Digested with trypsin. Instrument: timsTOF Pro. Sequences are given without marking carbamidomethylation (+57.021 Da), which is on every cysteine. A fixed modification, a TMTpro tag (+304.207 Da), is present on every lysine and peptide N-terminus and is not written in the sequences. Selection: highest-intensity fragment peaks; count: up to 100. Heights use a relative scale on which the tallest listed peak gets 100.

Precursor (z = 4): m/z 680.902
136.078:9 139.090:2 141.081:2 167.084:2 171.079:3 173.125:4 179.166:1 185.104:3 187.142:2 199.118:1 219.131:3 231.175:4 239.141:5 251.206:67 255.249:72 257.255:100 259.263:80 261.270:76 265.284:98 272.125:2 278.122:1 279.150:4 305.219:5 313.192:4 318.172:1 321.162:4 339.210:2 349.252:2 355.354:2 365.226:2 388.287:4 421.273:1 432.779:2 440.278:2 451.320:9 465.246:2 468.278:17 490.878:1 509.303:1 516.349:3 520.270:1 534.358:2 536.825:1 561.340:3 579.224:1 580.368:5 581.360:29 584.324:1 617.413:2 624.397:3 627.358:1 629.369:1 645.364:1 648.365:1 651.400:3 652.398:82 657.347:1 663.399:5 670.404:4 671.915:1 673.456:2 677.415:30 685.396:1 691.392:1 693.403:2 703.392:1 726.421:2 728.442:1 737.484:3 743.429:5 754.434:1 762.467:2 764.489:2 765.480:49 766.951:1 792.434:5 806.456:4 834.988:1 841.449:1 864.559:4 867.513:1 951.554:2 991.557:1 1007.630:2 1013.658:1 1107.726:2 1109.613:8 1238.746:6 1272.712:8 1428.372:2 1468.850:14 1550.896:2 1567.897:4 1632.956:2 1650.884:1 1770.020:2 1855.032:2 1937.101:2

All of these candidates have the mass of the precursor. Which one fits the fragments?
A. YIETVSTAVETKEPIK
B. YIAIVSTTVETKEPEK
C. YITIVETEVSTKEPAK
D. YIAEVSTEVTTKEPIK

Best fit: B
Tally of matched b and y ions: 3 for A, 16 for B, 3 for C and 4 for D.

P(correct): 0.99
Annotated peaks: 652.398 (b3), 765.480 (b4), 677.415 (y3), 581.360 (b2), 468.278 (b1), 1468.850 (y7), 136.078 (immonium Y), 451.320 (y1), 1238.746 (y5), 663.399 (internal-ETK), 580.368 (y2), 806.456 (y4), 670.404 (y6 2+), 1567.897 (y8), 864.559 (b5), 737.484 (a4), 624.397 (a3), 1770.020 (y10), 440.278 (a1), 1550.896 (y8-NH3), 339.210 (y3 2+), 762.467 (internal-VETK), 726.421 (y7-NH3 2+), 834.988 (y9 2+)